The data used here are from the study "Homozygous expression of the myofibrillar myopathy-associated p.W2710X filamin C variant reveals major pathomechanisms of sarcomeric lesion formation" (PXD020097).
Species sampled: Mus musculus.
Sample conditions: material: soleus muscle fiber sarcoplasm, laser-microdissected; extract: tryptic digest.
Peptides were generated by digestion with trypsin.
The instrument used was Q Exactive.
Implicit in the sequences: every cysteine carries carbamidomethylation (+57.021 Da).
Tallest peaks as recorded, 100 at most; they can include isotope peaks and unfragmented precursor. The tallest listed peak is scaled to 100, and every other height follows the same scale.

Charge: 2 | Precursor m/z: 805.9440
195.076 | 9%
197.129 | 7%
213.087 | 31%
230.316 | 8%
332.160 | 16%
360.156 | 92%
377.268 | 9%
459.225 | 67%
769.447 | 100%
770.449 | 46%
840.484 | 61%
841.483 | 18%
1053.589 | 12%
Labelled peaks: 769.45 [y7], 840.48 [y8], 1053.59 [y10], 213.09 [b2], 360.16 [b3], 459.23 [b4], 195.08 [b2-H2O], 332.16 [a3], 770.45 [y7 isotope], 841.48 [y8 isotope]
Peptide: [+27.9949]-SPFVVNVAPPLDLSK (prob. 40%)